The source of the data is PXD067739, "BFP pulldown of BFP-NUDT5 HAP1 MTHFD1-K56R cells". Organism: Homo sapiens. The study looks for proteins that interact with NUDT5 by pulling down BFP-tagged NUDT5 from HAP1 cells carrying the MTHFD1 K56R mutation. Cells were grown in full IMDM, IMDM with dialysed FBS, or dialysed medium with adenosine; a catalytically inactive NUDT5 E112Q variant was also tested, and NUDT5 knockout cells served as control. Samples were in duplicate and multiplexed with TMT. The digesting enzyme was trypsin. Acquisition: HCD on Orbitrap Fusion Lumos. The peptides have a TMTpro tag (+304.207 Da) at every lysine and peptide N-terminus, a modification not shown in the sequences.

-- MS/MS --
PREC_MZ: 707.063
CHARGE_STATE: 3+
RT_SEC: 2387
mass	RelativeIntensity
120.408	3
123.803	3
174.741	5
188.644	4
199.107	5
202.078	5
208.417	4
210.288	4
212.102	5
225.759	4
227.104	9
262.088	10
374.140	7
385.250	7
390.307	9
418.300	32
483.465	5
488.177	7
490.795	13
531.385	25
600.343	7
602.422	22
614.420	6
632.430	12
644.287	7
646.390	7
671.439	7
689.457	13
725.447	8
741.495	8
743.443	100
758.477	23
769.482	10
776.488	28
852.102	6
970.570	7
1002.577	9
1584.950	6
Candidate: IIASSPEM(+15.99)NLPTVSALR (0.99)
Mods: oxidation on M8 | Formula: C86[13C]7H160N22[15N]2O29S | Explained intensity: 69% | Bonds covered: 9 of 16 | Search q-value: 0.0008 | Protein: Pyrroline-5-carboxylate reductase 2 (PYCR2, Q96C36) | Location: 30-46 | Protein's organism: Homo sapiens | Measured neutral mass: 2118.167 Da | Residues the ladder does not order: P6-E7, N9-L10, T12-R17
Fragment matches:
* 646.390 = y6
* 743.443 = y7
* 970.570 = y9
* 418.300 = b1
* 531.385 = b2
* 602.422 = b3
* 689.457 = b4
* 776.488 = b5
* 1002.577 = b7
* 671.439 = b4-H2O
* 758.477 = b5-H2O
* 390.307 = a1
* 199.107 = int PT
* 227.104 = int PE
* 262.088 = int M(+15.99)N
* 374.140 = int PEM(+15.99)